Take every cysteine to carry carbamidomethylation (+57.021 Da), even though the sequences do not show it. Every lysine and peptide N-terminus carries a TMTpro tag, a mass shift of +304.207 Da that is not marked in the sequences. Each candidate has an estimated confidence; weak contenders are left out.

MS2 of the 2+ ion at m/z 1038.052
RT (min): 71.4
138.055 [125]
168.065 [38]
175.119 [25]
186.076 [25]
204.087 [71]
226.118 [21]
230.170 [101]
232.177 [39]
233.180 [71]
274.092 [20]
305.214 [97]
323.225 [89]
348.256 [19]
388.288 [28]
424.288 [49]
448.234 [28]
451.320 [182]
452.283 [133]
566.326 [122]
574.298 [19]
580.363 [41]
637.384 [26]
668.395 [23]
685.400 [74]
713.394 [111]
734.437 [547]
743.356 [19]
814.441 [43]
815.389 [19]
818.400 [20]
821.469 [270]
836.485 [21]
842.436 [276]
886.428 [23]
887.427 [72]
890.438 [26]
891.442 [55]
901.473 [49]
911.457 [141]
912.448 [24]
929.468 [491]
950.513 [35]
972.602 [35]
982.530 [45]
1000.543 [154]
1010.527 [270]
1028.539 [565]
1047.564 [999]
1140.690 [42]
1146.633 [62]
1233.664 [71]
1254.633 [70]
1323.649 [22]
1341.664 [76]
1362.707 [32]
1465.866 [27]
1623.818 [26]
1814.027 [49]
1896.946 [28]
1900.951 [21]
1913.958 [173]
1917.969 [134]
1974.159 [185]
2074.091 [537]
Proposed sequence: FNFESVPESPGEK
P(correct): 99%
Bond coverage: 12 of 12
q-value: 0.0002
Residues the ladder does not order: none
Ion assignments: 305.214 [whole tag] | 424.288 [a1] | 451.320 [y1] | 452.283 [b1] | 566.326 [b2] | 580.363 [y2] | 637.384 [y3] | 685.400 [a3] | 713.394 [b3] | 734.437 [y4] | 814.441 [a4] | 821.469 [y5] | 842.436 [b4] | 901.473 [a5] | 911.457 [b5-H2O] | 912.448 [b5-NH3] | 929.468 [b5] | 950.513 [y6] | 1000.543 [a6] | 1010.527 [b6-H2O] | 1028.539 [b6] | 1047.564 [y7] | 1146.633 [y8] | 1233.664 [y9] | 1254.633 [b8] | 1323.649 [b9-H2O] | 1341.664 [b9] | 1362.707 [y10] | 1623.818 [y12]

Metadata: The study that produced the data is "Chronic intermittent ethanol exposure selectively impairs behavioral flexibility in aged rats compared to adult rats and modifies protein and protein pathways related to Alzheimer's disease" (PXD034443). Source species: Rattus norvegicus. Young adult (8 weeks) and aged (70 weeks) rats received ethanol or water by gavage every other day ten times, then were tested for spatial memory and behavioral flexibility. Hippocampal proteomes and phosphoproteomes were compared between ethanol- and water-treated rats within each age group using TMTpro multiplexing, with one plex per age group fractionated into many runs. The sample: material: hippocampus; time: aged (70 weeks old at start); tmt mix: ethanol gavage and water gavage rats; fraction: 1. Digested with trypsin. Data were collected on Q Exactive HF.